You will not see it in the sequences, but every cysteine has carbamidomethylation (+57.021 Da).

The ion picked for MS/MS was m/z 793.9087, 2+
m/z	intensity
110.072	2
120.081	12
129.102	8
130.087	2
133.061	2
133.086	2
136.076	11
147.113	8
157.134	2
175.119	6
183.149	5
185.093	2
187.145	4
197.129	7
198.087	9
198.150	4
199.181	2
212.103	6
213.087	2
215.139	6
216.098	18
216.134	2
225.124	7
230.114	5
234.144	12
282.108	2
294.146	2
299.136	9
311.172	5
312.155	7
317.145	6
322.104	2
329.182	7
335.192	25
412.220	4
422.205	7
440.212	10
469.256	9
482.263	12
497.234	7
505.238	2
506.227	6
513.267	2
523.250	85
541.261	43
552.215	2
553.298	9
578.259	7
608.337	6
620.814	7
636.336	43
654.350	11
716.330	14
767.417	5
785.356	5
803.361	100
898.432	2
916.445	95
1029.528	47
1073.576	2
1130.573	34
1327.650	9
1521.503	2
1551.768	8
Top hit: QLSQTLISM[Dioxidation]AFTSK (good)
PTMs: dioxidation on M9
Formula: C68H115N17O24S
Calculated monoisotopic mass: 1585.8022 Da
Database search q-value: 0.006
Matched peaks:
110.072	2	?
120.081	12	Imm-F
129.102	8	y1-H2O
130.087	2	y1-NH3
133.061	2	?
133.086	2	?
136.076	11	?
147.113	8	y1
157.134	2	?
175.119	6	?
183.149	5	?
185.093	2	?
187.145	4	int. TL-CO
197.129	7	int. TL-H2O
198.087	9	int. SQ-H2O
198.150	4	?
199.181	2	?
212.103	6	int. QT-H2O
213.087	2	?
215.139	6	int. TL
216.098	18	int. SQ
216.134	2	y2-H2O
225.124	7	b2-NH3
230.114	5	int. QT
234.144	12	y2
282.108	2	?
294.146	2	?
299.136	9	int. SQT-H2O
311.172	5	b3-H2O
312.155	7	b3-NH3
317.145	6	int. SQT
322.104	2	int. SM[Dioxidation]A
329.182	7	b3
335.192	25	y3
412.220	4	?
422.205	7	?
440.212	10	b4-NH3
469.256	9	?
482.263	12	y4
497.234	7	?
505.238	2	?
506.227	6	?
513.267	2	?
523.250	85	?
541.261	43	b5-NH3
552.215	2	?
553.298	9	y5
578.259	7	?
608.337	6	?
620.814	7	y11-H2O²⁺
636.336	43	?
654.350	11	b6-NH3
716.330	14	y6
767.417	5	?
785.356	5	y7-H2O
803.361	100	y7
898.432	2	y8-H2O
916.445	95	y8
1029.528	47	y9
1073.576	2	?
1130.573	34	y10
1327.650	9	y12-H2O
1521.503	2	?
1551.768	8	?

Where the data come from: Source species: Arabidopsis thaliana. Sample details: strain: Col-0; material: root; treatment: biotin 150 µM, 1 h; extract: streptavidin pull-down of biotinylated proteins. Digest: trypsin. The instrument in this experiment was Q Exactive HF. Fragment m/z values are singly charged equivalents where a charge could be assigned, and as recorded otherwise.